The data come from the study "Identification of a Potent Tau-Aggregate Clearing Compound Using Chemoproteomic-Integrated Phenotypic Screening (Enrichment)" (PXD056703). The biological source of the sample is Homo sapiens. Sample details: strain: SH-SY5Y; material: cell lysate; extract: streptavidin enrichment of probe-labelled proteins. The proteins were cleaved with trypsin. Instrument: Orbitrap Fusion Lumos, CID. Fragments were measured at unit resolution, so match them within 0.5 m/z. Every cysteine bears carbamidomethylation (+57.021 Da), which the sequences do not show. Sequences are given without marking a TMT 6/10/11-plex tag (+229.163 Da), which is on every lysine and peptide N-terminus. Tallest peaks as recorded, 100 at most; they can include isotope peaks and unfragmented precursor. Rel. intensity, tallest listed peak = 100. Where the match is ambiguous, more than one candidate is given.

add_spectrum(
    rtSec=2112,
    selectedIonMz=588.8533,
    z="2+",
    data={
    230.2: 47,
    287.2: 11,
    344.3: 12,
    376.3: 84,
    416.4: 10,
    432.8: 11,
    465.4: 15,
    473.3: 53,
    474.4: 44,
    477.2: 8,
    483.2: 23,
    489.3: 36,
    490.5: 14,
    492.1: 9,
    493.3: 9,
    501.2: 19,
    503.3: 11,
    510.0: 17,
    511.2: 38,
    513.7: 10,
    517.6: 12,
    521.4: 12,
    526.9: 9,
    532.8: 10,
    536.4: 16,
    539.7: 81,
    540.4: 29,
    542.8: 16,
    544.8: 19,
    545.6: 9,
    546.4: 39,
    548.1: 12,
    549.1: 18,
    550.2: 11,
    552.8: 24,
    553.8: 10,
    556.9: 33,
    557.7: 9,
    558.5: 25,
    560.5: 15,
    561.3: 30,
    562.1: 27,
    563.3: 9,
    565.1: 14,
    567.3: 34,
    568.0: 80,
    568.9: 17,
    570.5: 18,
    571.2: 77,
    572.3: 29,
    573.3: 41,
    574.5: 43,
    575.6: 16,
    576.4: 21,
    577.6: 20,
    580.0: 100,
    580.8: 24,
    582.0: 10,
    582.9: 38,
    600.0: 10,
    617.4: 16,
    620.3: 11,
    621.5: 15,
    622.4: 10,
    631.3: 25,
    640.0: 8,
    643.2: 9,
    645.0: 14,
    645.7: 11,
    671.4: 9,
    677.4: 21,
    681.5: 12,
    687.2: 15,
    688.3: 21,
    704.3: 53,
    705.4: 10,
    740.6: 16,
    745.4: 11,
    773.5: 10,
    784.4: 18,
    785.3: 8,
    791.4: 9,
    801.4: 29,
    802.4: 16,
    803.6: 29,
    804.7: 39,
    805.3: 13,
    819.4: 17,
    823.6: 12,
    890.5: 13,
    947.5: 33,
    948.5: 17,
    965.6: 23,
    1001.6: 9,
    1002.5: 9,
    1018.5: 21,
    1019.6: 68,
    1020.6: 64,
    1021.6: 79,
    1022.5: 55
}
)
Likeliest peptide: GGESAGLK [0.99]
Modified residues: only the fixed ones
Precursor error: +0.4 ppm
Intensity explained: 21%
Bonds covered: 7 of 7
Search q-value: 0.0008
From protein: Protein FAM171A2 (FAM171A2, A8MVW0)
Location: 435-442
Organism: Homo sapiens
Observed mass: 1175.692 Da
Residues the ladder does not order: none
Annotation: 376.3 -> y1 | 489.3 -> y2 | 546.4 -> y3 | 617.4 -> y4 | 704.3 -> y5 | 890.5 -> y7 | 287.2 -> b1 | 344.3 -> b2 | 473.3 -> b3 | 631.3 -> b5 | 688.3 -> b6 | 801.4 -> b7 | 580.0 -> precursor-H2O++ | 705.4 -> y5 isotope | 802.4 -> b7 isotope